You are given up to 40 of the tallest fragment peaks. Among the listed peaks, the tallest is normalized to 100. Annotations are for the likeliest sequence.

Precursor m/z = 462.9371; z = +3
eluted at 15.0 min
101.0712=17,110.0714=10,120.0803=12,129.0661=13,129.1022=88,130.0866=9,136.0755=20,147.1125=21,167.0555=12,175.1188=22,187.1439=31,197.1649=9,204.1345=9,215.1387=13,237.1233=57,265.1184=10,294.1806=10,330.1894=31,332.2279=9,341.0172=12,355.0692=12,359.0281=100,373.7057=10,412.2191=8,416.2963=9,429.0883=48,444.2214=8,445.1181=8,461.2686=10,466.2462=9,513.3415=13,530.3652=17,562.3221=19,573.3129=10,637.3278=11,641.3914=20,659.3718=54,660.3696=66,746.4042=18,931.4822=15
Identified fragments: y1 +K 147.1125, y2 +G 204.1345, y3 +K 332.2279, y4 +E 461.2686, y5 +T 562.3221, y6 +P 659.3718, y6 2+ 330.1894, y7 +S 746.4042, y7 2+ 373.7057, y9 +GQ 931.4822, y9 2+ 466.2462, y11 2+ +TI 573.3129, b5 513.3415, b6 +Q 641.3914, y1-H2O 129.1022, y1-NH3 130.0866, Q immonium 101.0712
Leading candidate: KITIGQSPTEKGK (confidence 99%)
Formula: C60H107N17O20
Monoisotopic mass: 1385.7878 Da
Mass error: +1.2 ppm
Backbone bonds with an ion: 10 of 12
Neutral mass: 1385.789 Da
Residues whose order the peaks leave open: K1-I2, T3-I4

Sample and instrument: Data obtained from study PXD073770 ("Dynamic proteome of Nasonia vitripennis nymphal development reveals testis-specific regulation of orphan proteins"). Taxon: Nasonia vitripennis. Digested with trypsin. The instrument in this experiment was Q Exactive HF.